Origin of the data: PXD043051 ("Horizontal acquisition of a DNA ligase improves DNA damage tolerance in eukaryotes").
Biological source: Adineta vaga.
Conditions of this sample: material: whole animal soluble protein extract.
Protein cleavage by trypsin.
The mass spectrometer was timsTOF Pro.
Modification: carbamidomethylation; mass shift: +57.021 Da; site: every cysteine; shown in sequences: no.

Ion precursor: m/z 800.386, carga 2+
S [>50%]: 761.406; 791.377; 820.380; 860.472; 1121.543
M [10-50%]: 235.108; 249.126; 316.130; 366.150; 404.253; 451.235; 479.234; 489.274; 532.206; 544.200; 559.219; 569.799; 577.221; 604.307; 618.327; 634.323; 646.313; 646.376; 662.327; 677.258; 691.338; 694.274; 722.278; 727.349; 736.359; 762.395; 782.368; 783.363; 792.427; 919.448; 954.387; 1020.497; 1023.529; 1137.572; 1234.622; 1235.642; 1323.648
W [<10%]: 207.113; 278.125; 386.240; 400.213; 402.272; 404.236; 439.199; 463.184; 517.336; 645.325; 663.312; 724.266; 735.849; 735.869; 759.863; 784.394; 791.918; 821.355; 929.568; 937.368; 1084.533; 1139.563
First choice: YAMITTVESDNSLR [0.99]
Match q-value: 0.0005 | Order not fixed by the main ion series: Y1-A2, N11-R14
Annotation: y(4) 489.27, y(5) 604.31, y(6) 691.34, y(7) 820.38, y(8) 919.45, y(9) 1020.50, y(10) 1121.54, y(11) 1234.62, b(2) 235.11, b(3) 366.15, b(4) 479.23, b(6)-H2O 663.31, b(7)-H2O 762.40, a(2) 207.11, a(4) 451.24, precursor-H2O 2+ 791.38